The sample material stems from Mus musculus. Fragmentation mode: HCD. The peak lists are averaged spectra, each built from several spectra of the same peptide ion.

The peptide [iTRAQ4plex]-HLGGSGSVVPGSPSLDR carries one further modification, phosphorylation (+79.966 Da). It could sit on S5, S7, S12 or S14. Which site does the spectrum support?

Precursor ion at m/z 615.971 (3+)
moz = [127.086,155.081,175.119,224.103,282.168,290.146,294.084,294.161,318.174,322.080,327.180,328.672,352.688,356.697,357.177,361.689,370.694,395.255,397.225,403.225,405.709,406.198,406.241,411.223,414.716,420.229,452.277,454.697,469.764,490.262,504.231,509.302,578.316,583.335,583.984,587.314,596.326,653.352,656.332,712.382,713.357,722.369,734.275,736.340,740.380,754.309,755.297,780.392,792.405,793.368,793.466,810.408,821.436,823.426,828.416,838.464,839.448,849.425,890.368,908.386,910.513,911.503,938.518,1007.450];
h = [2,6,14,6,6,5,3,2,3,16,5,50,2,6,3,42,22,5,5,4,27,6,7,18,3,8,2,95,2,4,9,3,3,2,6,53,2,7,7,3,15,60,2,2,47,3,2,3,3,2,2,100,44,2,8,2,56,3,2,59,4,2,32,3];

Ion(s) y5++ at 294.161, y4 at 490.262 and y5 at 587.314: match for S12, no match for S14. Checked against y8++ at 454.697, b8 at 839.448 and y8 at 908.386: S12 fits, no fit for S7. When tested against y8++ at 454.697, b8 at 839.448 and y8 at 908.386, the placement at S12 holds and the placement at S5 does not. site: S12 | peptide: [iTRAQ4plex]-HLGGSGSVVPGS[Phospho]PSLDR.

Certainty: 0.99
Fragment ions:
y8-H3PO4	810.408
y8++	454.697
y8	908.386
b8	839.448
y5	587.314
y6-H3PO4++	328.672
b7	740.380
b8-H2O	821.436
b7-H2O++	361.689
b9	938.518
y8-H3PO4++	405.709
b7++	370.694
b8-H2O++	411.223
internal-PGS[Phospho]	322.080
y7-H3PO4	713.357
y1	175.119
y9++	504.231
b8++	420.229
y6-H3PO4	656.332
b6	653.352
internal-PG	155.081
b1	282.168
b2	395.255
y2	290.146
b6++	327.180
a9	910.513
y4	490.262
y3	403.225
y9	1007.450
y6	754.309
b5-H2O	578.316
a7	712.382
b6-H2O++	318.174
b9++	469.764
b5	596.326
b3	452.277
y5++	294.161
y8-H2O	890.368
internal-PG-CO	127.086
a9 isotope	911.503